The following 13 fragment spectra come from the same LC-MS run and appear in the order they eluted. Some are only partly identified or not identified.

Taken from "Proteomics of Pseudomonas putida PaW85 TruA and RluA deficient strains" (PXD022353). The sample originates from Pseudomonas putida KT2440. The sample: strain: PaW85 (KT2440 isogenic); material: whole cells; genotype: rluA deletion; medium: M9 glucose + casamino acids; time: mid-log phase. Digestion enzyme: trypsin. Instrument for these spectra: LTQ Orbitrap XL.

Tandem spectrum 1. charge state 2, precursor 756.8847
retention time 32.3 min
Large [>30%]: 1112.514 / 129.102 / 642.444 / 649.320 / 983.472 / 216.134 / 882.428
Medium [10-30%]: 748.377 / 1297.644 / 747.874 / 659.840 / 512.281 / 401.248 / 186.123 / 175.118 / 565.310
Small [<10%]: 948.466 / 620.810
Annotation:
175.12  y1
186.12  internal KG
216.13  b2
401.25  b4
512.28  b5-H2O
565.31  y5
620.81  y11²⁺
649.32  y12²⁺
747.87  parent-H2O²⁺
748.38  parent-NH3²⁺
882.43  y8
948.47  b9
983.47  y9
1112.51  y10
1297.64  y12
Candidate: SKGKETTSEGAVYR
Confidence: firm
Modified residues: none; Elemental formula: C63H105N19O24; Bonds covered: 7 of 13; Protein match: DNA ligase (ligA, Q88F25); Protein's organism: Pseudomonas putida

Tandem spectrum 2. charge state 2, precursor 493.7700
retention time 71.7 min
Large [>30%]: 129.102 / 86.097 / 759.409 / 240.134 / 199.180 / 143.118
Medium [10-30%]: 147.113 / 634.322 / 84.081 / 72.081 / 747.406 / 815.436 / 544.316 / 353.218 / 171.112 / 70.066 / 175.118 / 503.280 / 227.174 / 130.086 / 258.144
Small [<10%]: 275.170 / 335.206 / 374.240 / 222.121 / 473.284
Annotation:
72.08  V immonium
84.08  K-NH3 immonium
86.10  L/I immonium
129.10  y1-H2O
130.09  y1-NH3
147.11  y1
222.12  b2-H2O
240.13  b2
258.14  y2-NH3
275.17  y2
335.21  b3-H2O
353.22  b3
374.24  y3
503.28  y4
634.32  y5
747.41  y6
Candidate: [-17.0265]-QKLMEVQK
Confidence: firm
Modified residues: cyclisation to pyroglutamate on the N-terminus; Elemental formula: C43H75N11O13S; Bonds covered: 6 of 7; Protein match: Biotin synthase (bioB, Q88QX2); Protein's organism: Pseudomonas putida

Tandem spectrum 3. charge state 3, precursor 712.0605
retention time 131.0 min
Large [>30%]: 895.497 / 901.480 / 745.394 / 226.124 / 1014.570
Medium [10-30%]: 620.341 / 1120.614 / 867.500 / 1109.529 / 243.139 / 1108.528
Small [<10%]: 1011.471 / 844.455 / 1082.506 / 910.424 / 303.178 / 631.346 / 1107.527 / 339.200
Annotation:
303.18  y2
339.20  internal PQL
620.34  y11²⁺
631.35  y5
745.39  y6
844.46  y7
867.50  a9
895.50  b9
901.48  y8
1014.57  y9
1120.61  b11
Candidate: GTVDVRPAVPQLGVNTNIQR
Confidence: good
Modified residues: none; Elemental formula: C91H156N30O29; Bonds covered: 7 of 19; Protein match: AsmA domain-containing protein (PP_0287, Q88R47); Protein's organism: Pseudomonas putida

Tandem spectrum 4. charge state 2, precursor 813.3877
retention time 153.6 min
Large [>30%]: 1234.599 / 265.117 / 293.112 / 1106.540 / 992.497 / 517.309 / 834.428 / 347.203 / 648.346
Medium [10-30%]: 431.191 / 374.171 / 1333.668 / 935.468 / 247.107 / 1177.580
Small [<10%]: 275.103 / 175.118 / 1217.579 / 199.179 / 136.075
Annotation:
136.08  Y immonium
175.12  y1
265.12  a2
275.10  b2-H2O
293.11  b2
347.20  y3
374.17  b3-H2O
431.19  b4-H2O
517.31  y5
648.35  y6
834.43  y7
935.47  y8
992.50  y9
1106.54  y10
1177.58  y11
1217.58  y12-NH3
1234.60  y12
1333.67  y13
Candidate: EYVGANGTWMGITAR
Confidence: firm
Modified residues: none; Elemental formula: C71H108N20O22S; Bonds covered: 11 of 14; Protein match: Iron ABC transporter, periplasmic iron-binding protein (PP_4881, Q88DE5); Protein's organism: Pseudomonas putida

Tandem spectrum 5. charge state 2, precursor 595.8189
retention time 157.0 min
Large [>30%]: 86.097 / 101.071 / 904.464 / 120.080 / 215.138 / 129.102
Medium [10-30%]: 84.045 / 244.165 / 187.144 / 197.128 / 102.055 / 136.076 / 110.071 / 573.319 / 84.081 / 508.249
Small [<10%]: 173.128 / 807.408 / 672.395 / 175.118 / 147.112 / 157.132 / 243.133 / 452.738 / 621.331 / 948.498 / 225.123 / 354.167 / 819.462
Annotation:
84.05  E-H2O immonium
84.08  K-NH3 immonium
86.10  L/I immonium
102.06  a1
120.08  F immonium
129.10  y1-H2O
147.11  y1
215.14  a2
225.12  b2-H2O
243.13  b2
244.17  y2
354.17  b3-H2O
573.32  y5
672.40  y6
819.46  y7
948.50  y8
Candidate: EIEFVSELPK
Confidence: firm
Modified residues: none; Elemental formula: C55H87N11O18; Bonds covered: 6 of 9; Protein match: Acyl-CoA synthetase (PP_2213, Q88KS6); Protein's organism: Pseudomonas putida

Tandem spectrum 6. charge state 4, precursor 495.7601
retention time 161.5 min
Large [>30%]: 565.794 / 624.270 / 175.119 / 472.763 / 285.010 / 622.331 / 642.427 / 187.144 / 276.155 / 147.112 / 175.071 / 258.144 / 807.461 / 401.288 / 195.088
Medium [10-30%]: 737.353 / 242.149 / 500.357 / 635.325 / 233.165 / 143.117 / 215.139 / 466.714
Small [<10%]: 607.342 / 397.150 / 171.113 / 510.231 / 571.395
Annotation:
143.12  internal LG-CO
147.11  y1
171.11  internal LG
175.07  a2
195.09  internal GH
258.14  y2-H2O
276.16  y2
397.15  b4
472.76  y8²⁺
510.23  b5
565.79  y10²⁺
607.34  y5
622.33  y11²⁺
624.27  b6
737.35  b7
807.46  y7
Candidate: DSGHINLLGEHSIAFIEK
Confidence: firm
Modified residues: none; Elemental formula: C88H138N24O28; Bonds covered: 10 of 17; Protein match: L-serine dehydratase (tdcG-II, Q88P66); Protein's organism: Pseudomonas putida

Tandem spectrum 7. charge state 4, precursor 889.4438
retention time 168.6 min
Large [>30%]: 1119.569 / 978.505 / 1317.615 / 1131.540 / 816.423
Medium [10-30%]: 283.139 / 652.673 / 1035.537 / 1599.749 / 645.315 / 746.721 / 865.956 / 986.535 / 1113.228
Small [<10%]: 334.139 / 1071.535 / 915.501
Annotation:
283.14  internal PAN
334.14  b3
652.67  y18³⁺
746.72  y21³⁺
816.42  y7
865.96  y16²⁺
915.50  y8
978.51  y18²⁺
986.54  y9
1035.54  y19²⁺
1119.57  y21²⁺
1131.54  b10
1317.62  b11
1599.75  b14
Candidate: FADLDLDRNAWPANPQVETATDKAVGQVQTQR
Confidence: good
Modified residues: none; Elemental formula: C153H240N46O52; Bonds covered: 9 of 31; Protein match: Sodium/alanine symporter (PP_0496, Q88QJ5); Protein's organism: Pseudomonas putida

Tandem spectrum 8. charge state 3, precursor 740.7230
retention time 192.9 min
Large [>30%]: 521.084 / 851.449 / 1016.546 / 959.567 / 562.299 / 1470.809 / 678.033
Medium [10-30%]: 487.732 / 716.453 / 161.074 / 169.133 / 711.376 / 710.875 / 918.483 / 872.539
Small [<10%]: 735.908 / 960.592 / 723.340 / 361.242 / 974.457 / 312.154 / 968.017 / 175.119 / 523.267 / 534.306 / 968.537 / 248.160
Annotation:
161.07  a2
248.16  y2
312.15  internal PVD
361.24  y3
562.30  internal PVDIH
678.03  y19³⁺
716.45  y6
735.91  y14²⁺
872.54  y8
918.48  y17²⁺
959.57  y9
968.02  y18²⁺
1016.55  y19²⁺
1470.81  y14
Candidate: GMPVDIHPEEGVSGVELILTK
Confidence: good
Modified residues: none; Elemental formula: C98H162N24O32S; Bonds covered: 9 of 20; Protein match: DNA topoisomerase 4 subunit B (parE, Q88DB2); Protein's organism: Pseudomonas putida

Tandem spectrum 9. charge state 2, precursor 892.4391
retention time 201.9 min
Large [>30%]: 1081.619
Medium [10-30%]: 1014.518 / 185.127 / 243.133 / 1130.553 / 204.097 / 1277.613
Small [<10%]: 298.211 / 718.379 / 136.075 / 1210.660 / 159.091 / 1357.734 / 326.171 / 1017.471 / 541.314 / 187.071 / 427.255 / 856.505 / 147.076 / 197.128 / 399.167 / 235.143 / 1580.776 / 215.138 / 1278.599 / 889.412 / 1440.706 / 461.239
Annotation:
136.08  Y immonium
147.08  y1
159.09  W immonium
187.07  y2-NH3
197.13  b2-H2O
204.10  y2
215.14  b2
326.17  b3-H2O
889.41  y7
1017.47  y8
1130.55  y9
1277.61  y10
1580.78  b12
Candidate: LTEYFLQDRDWLGQ
Confidence: good
Modified residues: none; Elemental formula: C82H118N20O25; Bonds covered: 7 of 13; Protein match: Oxygen-dependent coproporphyrinogen-III oxidase (hemF, Q88RQ6); Protein's organism: Pseudomonas putida

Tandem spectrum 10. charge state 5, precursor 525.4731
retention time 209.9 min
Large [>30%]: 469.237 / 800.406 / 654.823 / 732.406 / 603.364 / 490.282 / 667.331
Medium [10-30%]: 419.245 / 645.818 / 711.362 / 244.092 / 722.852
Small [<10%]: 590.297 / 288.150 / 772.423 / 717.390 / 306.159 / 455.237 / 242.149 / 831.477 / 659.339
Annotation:
242.15  internal IQ
244.09  internal QD
288.15  b2
306.16  y2
419.25  y3
469.24  b9²⁺
490.28  y4
590.30  b11²⁺
603.36  y5
645.82  b12-H2O²⁺
654.82  b12²⁺
711.36  b13²⁺
732.41  y6
800.41  b8
831.48  y7
Candidate: RMPSGGTIHIEEIQDQVELALMR
Confidence: firm
Modified residues: none; Elemental formula: C111H187N33O36S2; Bonds covered: 12 of 22; Protein match: Ribonucleoside-diphosphate reductase (nrdA, Q88NM8); Protein's organism: Pseudomonas putida

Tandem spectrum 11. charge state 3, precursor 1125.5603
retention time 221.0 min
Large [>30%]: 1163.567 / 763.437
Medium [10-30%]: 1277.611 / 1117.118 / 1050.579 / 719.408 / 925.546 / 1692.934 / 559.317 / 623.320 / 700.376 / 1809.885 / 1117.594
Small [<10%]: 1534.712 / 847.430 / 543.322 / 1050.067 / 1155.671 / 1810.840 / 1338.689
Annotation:
623.32  y6
719.41  b6
847.43  y8-H2O
1163.57  y11
1277.61  y12
1534.71  y14
Candidate: VKYNITPEFFVQVGAFEQNPSNLETGNGFK
Confidence: tentative
Alternatives: VKYNITPEFFAQVGVFEQNPSNLETGNGFK - speculative
Different peptides fit this precursor.

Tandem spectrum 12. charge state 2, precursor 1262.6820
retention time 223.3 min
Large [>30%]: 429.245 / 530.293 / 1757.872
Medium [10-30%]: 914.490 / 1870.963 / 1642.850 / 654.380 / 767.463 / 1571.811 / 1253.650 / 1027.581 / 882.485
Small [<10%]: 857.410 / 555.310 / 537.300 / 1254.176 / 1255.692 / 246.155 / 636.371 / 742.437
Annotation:
429.25  y4
530.29  y5
537.30  b6-H2O
555.31  b6
636.37  b7-H2O
654.38  b7
742.44  y7
767.46  b8
882.49  b9
914.49  y9
1027.58  y10
1253.65  parent-H2O²⁺
1254.18  parent-NH3²⁺
1255.69  y12
1571.81  y15
1642.85  y16
1757.87  y17
1870.96  y18
Candidate: VPVGTTVIDASTQEVIGDLVTPGQK
Confidence: good
Modified residues: none; Elemental formula: C110H186N28O39; Bonds covered: 11 of 24; Protein match: GTPase Obg (obg, Q88Q08); Protein's organism: Pseudomonas putida

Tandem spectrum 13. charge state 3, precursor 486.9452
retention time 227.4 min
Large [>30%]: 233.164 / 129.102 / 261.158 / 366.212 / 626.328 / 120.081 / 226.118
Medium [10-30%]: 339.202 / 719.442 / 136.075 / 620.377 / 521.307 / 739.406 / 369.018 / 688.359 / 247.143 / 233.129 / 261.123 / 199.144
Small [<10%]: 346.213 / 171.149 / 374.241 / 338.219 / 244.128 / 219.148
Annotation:
120.08  F immonium
129.10  y1-H2O
136.08  Y immonium
244.13  y2-NH3
261.16  y2
346.21  internal VVF
374.24  y3
521.31  y4
620.38  y5
719.44  y6
Candidate: [-17.0265]-QVGVPYIVVFLNK
Confidence: good
Modified residues: cyclisation to pyroglutamate on the N-terminus; Elemental formula: C72H111N15O17; Bonds covered: 5 of 12